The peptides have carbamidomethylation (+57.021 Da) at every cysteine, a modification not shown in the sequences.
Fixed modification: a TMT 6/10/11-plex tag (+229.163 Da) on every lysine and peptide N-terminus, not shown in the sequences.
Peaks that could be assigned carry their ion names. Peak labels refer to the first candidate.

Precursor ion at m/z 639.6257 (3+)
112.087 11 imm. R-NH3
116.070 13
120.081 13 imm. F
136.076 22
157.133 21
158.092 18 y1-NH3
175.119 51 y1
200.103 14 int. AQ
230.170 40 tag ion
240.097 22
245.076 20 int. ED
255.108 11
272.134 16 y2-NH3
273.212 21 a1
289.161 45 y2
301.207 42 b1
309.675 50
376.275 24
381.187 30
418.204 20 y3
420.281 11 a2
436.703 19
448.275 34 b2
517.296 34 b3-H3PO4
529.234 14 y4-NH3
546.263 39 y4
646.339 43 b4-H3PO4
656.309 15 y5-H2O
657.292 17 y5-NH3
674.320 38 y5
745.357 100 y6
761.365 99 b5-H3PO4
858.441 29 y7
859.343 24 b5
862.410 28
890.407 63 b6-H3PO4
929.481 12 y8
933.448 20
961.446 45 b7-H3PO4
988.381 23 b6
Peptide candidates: {"AFS(+79.97)EDEALAQQENR": 0.99}
Modifications: phosphorylation on S3 | Calculated monoisotopic mass: 1915.8516 Da | Explained intensity: 79% | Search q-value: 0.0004 | Protein's organism: Homo sapiens | Observed mass: 1915.855 Da | Residues whose order the peaks leave open: S3-D5

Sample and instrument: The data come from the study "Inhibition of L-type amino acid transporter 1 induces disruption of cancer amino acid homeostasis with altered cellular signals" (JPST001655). Derived from Homo sapiens. The sample: material: biliary tract cancer cells; strain: KKU-100; time: 15 min; extract: Fe(III)-IMAC phosphopeptide enrichment. Proteins were subjected to digestion with trypsin. Tandem mass spectra were obtained on Q Exactive.